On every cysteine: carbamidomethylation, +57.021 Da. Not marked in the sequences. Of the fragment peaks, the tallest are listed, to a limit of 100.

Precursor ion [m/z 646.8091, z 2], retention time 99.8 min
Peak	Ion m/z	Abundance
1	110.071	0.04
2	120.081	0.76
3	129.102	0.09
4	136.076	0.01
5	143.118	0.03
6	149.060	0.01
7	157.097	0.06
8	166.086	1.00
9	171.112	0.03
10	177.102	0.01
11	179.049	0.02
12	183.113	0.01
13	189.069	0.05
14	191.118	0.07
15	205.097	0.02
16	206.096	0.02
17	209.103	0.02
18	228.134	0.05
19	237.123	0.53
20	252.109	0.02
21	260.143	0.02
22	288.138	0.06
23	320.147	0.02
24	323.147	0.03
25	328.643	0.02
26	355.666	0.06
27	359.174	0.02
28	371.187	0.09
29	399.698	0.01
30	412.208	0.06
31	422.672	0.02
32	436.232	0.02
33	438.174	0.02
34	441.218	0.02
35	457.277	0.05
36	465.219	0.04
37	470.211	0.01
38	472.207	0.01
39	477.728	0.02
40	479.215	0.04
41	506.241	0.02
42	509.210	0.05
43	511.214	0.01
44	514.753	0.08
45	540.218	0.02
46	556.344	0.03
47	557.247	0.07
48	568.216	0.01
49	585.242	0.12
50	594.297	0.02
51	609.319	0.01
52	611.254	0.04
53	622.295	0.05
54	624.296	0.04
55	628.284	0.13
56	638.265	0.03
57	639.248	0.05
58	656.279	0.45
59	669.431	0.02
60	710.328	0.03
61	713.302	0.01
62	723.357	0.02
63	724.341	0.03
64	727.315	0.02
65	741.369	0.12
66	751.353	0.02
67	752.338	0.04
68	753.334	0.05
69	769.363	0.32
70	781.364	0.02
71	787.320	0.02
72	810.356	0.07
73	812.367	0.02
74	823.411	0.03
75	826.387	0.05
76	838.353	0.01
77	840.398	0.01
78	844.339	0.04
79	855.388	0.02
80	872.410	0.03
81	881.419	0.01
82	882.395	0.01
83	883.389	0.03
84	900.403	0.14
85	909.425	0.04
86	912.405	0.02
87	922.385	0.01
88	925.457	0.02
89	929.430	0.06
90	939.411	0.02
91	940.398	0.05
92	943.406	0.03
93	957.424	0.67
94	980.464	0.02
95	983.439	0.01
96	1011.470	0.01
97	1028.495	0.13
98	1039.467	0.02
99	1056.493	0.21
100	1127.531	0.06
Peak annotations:
166.09 → y1
237.12 → y2
205.10 → b2
585.24 → b5
656.28 → b6
328.64 → b6++
769.36 → b7
900.40 → b8
957.42 → b9
479.22 → b9++
1056.49 → b10
1127.53 → b11
568.22 → b5-NH3
638.27 → b6-H2O
639.25 → b6-NH3
751.35 → b7-H2O
752.34 → b7-NH3
882.40 → b8-H2O
939.41 → b9-H2O
940.40 → b9-NH3
470.21 → b9-H2O++
1039.47 → b10-NH3
177.10 → a2
557.25 → a5
628.28 → a6
741.37 → a7
872.41 → a8
929.43 → a9
1028.50 → a10
129.10 → internal GV-CO
143.12 → internal VA-CO
157.10 → internal GV
171.11 → internal VA
189.07 → internal MG
209.10 → internal HA
228.13 → internal GVA
252.11 → internal NH
288.14 → internal MGV
323.15 → internal NHA
359.17 → internal MGVA
436.23 → internal NHAI
438.17 → internal GENH
110.07 → imm. H
120.08 → imm. F
Plausible peptides:
1. FGENHAIMGVAF, confident
Theoretical neutral mass: 1291.6019 Da; Precursor error: +1.3 ppm; Bonds covered: 8 of 11; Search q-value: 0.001; Precursor neutral mass: 1291.604 Da; Cleavage: one end was not made by the enzyme

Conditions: The biological material was derived from Bos taurus. Sample details: material: rod outer segment membranes. Proteolysis was carried out with trypsin. Fragment spectra were generated by HCD and measured on Orbitrap Exploris 480.